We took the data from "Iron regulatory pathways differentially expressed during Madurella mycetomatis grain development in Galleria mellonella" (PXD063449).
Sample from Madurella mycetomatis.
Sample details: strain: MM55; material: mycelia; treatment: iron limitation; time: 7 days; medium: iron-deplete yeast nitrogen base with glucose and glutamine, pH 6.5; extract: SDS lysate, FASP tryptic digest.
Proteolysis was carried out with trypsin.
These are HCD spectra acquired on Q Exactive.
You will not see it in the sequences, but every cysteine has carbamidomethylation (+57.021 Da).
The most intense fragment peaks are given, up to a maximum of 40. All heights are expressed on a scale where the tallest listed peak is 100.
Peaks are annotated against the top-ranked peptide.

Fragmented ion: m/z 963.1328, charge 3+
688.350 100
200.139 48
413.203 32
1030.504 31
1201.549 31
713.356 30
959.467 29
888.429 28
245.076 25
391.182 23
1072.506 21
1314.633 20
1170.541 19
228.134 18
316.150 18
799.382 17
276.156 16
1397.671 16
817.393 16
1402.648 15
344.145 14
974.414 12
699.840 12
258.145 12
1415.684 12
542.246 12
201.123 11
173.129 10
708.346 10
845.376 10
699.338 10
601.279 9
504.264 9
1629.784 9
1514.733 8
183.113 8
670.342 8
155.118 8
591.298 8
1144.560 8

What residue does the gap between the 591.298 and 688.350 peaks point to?
The spacing comes out at 97.052. That corresponds to proline (P), residue mass 97.053.

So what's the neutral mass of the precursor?
The neutral mass is 2886.377 Da, from (m/z − 1.00728) × 3.

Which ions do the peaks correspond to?
276.156 [y(2)]; 391.182 [y(3)]; 504.264 [y(4)]; 591.298 [y(5)]; 688.350 [y(6)]; 817.393 [y(7)]; 888.429 [y(8)]; 959.467 [y(9)]; 1030.504 [y(10)]; 228.134 [b(2)]; 713.356 [b(6)]; 1072.506 [b(9)]; 1201.549 [b(10)]; 601.279 [b(10) 2+]; 1314.633 [b(11)]; 1415.684 [b(12)]; 708.346 [b(12) 2+]; 1629.784 [b(14)]; 258.145 [y(2)-H2O]; 670.342 [y(6)-H2O]; 799.382 [y(7)-H2O]; 1397.671 [b(12)-H2O]; 699.338 [b(12)-H2O 2+]; 200.139 [a(2)]; 173.129 [int TV-CO]; 183.113 [int TV-H2O]; 201.123 [int TV]; 245.076 [int DE]; 316.150 [int TVD]; 344.145 [int VDE]; 413.203 [int PSID]; 542.246 [int PSIDE]; 699.840 [b(12)-H2O 2+ 13C]

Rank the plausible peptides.
NIEEARPFDELTVDEVAAAEPSIDEK
Estimated confidence: 0.99
Not ruled out: none found

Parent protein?
ATP synthase subunit d, mitochondrial (MMYC01_209026, A0A175VUU8), residues 123 to 148.

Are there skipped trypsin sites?
Zero.

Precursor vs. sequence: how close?
The theoretical value, m/z 963.1330, yields a relative error of -0.2 ppm.

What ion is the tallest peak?
The peak at m/z 688.350 is assigned to y(6), which represents the last 6 residues (PSIDEK), charge 1+.